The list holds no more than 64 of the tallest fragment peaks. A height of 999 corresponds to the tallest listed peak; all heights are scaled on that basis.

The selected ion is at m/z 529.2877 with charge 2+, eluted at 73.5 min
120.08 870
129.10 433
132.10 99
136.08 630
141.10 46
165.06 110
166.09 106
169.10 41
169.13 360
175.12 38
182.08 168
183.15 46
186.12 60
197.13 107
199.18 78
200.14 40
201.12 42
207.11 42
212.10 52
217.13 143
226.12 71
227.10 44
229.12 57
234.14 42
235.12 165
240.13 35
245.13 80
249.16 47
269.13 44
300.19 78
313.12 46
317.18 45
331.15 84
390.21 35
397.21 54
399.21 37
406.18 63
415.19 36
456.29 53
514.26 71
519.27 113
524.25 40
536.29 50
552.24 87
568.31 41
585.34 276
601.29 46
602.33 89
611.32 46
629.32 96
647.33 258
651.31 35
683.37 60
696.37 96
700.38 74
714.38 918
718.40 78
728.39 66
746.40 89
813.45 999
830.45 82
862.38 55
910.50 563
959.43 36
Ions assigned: immonium F = 120.08, y1 = 132.10, PA-CO internal = 141.10, PA internal = 169.10, PV-CO internal = 169.13, PV internal = 197.13, VE-CO internal = 201.12, a2 = 217.13, VE internal = 229.12, b2 = 245.13, y3 = 300.19, EER internal = 415.19, y4 = 456.29, VEER internal = 514.26, y5-NH3 = 568.31, y5 = 585.34, PVEER internal = 611.32, y6-H2O = 696.37, y6 = 714.38, y7 = 813.45, y8 = 910.50
Putative peptide: FPVEERPAL (secure)
PTMs: none
Chemical formula: C49H76N12O14
Backbone bonds with an ion: 7 of 8
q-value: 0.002
From protein: Dapper homolog 1 (DACT1, Q9NYF0)
Residues: 530-538
Species: Homo sapiens
Measured neutral mass: 1056.561 Da
Order taken from the database: P7-A8

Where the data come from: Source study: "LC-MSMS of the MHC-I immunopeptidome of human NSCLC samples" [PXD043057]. The sample comes from Homo sapiens. Frozen tumor tissue homogenized in CHAPS lysis buffer; MHC I complexes immunoprecipitated with W6/32 antibody beads, acid-eluted, peptides desalted on C18 stage tips; label-free nanoLC-MS/MS (C18, positive mode) on Q Exactive HF or Orbitrap Exploris 480. Sample details: material: lung tumor tissue; clinical group: non-small cell lung carcinoma; extract: MHC class I immunoprecipitation (W6/32), eluted peptides. Enzyme: none (no digestion step).